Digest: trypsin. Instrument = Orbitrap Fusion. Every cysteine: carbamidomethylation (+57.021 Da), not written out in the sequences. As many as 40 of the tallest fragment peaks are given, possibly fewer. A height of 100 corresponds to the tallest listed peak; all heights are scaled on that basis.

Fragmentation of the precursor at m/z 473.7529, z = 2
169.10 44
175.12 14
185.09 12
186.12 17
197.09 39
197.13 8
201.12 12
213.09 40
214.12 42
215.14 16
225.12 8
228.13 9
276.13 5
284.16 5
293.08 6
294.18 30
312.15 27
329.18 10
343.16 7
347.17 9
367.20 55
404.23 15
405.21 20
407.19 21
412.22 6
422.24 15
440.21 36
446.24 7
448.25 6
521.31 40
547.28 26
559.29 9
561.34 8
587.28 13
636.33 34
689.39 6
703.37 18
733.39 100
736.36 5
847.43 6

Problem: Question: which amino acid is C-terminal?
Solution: Lysine, symbol K.

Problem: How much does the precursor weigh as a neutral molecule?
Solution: Mass (neutral) 945.491 Da, computed as (m/z − 1.00728) × 2.

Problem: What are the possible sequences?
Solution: VNPDVQFK, 99%

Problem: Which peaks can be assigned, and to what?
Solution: 185.09 (internal PD-28); 186.12 (a2); 197.09 (b2-17); 213.09 (internal PD); 214.12 (b2); 228.13 (internal VQ); 276.13 (internal QF); 294.18 (y2); 312.15 (internal PDV); 343.16 (internal DVQ); 367.20 (y6^2); 404.23 (y3-18); 405.21 (y3-17); 440.21 (internal PDVQ); 521.31 (y4); 587.28 (internal PDVQF); 636.33 (y5); 733.39 (y6); 847.43 (y7)